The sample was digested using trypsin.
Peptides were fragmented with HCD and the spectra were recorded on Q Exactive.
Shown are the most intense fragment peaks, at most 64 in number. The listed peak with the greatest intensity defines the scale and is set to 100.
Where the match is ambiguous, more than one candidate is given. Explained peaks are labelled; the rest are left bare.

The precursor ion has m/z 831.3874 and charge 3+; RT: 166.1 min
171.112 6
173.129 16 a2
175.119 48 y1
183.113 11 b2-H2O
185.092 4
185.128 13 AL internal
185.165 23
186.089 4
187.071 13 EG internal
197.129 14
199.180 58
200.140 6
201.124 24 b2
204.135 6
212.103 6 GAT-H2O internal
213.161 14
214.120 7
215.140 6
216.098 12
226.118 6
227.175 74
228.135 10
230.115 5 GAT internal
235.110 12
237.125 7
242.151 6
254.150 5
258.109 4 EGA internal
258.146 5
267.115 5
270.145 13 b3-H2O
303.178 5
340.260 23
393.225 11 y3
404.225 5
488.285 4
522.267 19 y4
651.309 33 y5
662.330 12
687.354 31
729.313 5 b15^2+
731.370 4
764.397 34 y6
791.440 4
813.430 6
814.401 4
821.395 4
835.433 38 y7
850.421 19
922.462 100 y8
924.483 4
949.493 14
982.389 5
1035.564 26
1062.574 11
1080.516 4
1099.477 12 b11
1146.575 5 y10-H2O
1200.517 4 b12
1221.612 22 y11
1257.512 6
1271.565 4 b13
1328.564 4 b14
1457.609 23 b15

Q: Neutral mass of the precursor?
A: 2491.140 Da, the result of (m/z minus 1.00728) times 3.

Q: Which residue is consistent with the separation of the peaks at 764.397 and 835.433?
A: Gap: 71.036 | Match: alanine (A) | Residue mass: 71.037

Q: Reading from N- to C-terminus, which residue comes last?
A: Arginine [R].

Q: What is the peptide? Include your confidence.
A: LSSESNSHEGATAGEISALEEAFR, probability 0.99

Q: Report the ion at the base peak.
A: m/z 922.462 is assigned as y8, that is, the last 8 residues (SALEEAFR), charge 1+.

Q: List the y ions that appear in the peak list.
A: y1, y3, y4, y5, y6, y7, y8 and y11.

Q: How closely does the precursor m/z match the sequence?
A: The error is -2.4 ppm, given a calculated m/z of 831.3894.

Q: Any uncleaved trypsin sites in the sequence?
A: None.